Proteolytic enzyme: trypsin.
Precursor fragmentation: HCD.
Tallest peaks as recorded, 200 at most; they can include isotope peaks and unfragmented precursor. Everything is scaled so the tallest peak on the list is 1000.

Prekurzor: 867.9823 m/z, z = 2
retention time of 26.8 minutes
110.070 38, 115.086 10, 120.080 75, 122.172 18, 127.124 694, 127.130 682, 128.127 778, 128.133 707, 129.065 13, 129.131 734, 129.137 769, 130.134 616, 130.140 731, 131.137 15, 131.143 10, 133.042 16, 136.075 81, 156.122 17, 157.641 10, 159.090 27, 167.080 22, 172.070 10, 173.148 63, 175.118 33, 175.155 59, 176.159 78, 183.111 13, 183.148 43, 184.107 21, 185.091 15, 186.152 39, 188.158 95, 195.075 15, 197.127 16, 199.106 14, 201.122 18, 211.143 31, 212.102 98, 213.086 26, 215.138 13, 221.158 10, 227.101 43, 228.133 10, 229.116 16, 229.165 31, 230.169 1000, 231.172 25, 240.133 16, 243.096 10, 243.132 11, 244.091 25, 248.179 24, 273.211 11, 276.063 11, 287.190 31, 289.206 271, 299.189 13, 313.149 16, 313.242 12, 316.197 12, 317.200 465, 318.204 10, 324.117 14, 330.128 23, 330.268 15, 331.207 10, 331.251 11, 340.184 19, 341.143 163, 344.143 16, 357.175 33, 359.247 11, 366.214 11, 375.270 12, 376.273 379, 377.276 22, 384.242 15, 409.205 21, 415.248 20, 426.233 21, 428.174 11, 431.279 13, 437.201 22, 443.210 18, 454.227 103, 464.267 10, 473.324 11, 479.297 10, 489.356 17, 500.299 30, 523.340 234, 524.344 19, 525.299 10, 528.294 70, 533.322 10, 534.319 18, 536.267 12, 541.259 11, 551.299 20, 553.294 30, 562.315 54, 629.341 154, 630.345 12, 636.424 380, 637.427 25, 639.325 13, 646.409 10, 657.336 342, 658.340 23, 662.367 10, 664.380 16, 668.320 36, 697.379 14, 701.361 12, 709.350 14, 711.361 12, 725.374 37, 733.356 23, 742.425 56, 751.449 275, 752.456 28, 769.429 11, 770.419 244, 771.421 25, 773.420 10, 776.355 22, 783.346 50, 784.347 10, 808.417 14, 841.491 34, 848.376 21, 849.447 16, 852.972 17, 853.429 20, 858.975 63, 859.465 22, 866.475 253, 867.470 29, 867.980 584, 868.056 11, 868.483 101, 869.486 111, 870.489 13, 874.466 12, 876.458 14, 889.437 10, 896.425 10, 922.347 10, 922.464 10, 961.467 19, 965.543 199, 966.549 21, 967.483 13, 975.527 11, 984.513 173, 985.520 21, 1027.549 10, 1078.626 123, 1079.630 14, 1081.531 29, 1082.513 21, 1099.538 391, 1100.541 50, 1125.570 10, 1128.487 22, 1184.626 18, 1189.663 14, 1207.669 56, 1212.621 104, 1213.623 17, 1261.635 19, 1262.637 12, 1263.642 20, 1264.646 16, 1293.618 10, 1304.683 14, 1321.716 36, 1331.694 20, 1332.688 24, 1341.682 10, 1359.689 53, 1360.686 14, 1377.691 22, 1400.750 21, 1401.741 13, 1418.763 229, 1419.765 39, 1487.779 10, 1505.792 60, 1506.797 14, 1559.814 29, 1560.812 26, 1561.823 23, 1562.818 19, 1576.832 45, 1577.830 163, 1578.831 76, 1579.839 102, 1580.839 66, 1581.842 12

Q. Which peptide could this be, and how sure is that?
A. (tmt)-SPNELVDDLFK(tmt)
Match confidence: 0.99
Next best: -

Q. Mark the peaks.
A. 230.17 intact tag, 128.13 reporter, 129.14 reporter, 129.13 reporter, 130.14 reporter, 128.13 reporter, 127.12 reporter, 127.13 reporter, 130.13 reporter, 867.98 parent²⁺, 317.20 b1, 1099.54 b8, 636.42 y3, 376.27 y1, 657.34 b4, 751.45 y4, 289.21 a1, 770.42 b5, 523.34 y2, 1418.76 y10, 965.54 y6, 984.51 b7, 341.14 PNE internal, 629.34 a4, 1078.63 y7, 1212.62 b9, 454.23 PNEL internal, 868.48 parent²⁺ 13C, 212.10 PN internal, 120.08 immonium F, 528.29 b3, 858.98 parent-H2O²⁺, 742.43 a5, 1207.67 y8, 1359.69 b10, 1100.54 b8 13C, 1419.77 y10 13C, 668.32 PNELVD internal, 1321.72 y9, 357.18 NEL internal, 553.29 PNELV internal, 500.30 a3, 1081.53 b8-H2O, 752.46 y4 13C, 771.42 b5 13C, 637.43 y3 13C, 244.09 NE internal, 231.17 intact tag 13C, 1332.69 a10 13C, 330.13 VDD internal, 658.34 b4 13C, 377.28 y1 13C, 859.47 parent-NH3²⁺, 1400.75 y10-H2O, 985.52 b7 13C, 966.55 y6 13C, 1082.51 b8-NH3, 184.11 PN-CO internal, 1331.69 a10, 524.34 y2 13C, 201.12 DL-CO internal, 1184.63 a9, 443.21 LVDD internal, 1213.62 b9 13C, 229.12 DL internal, 849.45 y5-NH3, 344.14 DDL internal, 131.14 reporter, 1304.68 y9-NH3, 1079.63 y7 13C, 1189.66 y8-H2O, 1360.69 b10 13C, 215.14 EL-CO internal, 639.33 b4-H2O, 967.48 b7-NH3, 630.35 a4 13C, 243.13 EL internal, 359.25 y1-NH3, 131.14 reporter, 1341.68 b10-H2O, 318.20 b1 13C